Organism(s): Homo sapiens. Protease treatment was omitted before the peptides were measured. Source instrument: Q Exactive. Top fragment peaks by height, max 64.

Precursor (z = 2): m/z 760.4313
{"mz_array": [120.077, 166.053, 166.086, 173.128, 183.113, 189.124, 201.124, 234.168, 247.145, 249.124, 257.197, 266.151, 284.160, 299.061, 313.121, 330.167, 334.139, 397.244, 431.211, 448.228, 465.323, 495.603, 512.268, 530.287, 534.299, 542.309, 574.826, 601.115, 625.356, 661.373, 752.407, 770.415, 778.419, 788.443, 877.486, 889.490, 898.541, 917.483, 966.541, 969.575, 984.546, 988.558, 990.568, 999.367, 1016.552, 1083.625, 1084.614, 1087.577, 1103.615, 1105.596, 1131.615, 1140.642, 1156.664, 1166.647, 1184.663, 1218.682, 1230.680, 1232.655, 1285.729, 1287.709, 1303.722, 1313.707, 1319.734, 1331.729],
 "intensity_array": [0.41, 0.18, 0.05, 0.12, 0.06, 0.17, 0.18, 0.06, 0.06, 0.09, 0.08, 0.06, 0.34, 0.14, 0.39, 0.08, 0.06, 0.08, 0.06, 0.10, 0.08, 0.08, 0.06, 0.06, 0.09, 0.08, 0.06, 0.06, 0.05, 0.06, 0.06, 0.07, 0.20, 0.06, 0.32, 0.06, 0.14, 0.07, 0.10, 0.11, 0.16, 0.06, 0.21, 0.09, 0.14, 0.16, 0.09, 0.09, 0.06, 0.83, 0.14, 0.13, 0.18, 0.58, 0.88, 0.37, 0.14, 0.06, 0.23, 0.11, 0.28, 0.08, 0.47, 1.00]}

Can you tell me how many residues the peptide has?
14 residues.

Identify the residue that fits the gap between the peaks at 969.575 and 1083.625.
A difference of 114.050 is observed; it matches asparagine (N), residue mass 114.043.

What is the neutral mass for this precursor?
It is 1518.848 Da, since (m/z − 1.00728) × 2 gives that value.

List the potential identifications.
#1 VTTLDIVRANTFVA - 0.99

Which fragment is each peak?
y2 at 189.124 | y7 at 778.419 | y8 at 877.486 | y9 at 990.568 | y10 at 1105.596 | y11 at 1218.682 | y12 at 1319.734 | b2 at 201.124 | b5 at 530.287 | b8 at 898.541 | b9 at 969.575 | b10 at 1083.625 | b10^2 at 542.309 | b11 at 1184.663 | b12 at 1331.729 | y10-18 at 1087.577 | b2-18 at 183.113 | b3-18 at 284.160 | b4-18 at 397.244 | b5-18 at 512.268 | b6-18 at 625.356 | b11-18 at 1166.647 | b12-18 at 1313.707 | a2 at 173.128 | a11 at 1156.664 | int. FV at 247.145 | int. TF at 249.124 | int. TLD at 330.167 | int. TTLD at 431.211

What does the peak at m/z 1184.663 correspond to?
mz=1184.663; ion=b11; description=the first 11 residues (VTTLDIVRANT), charge 1+

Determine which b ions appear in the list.
b2, b5, b8, b9, b10, b11 and b12.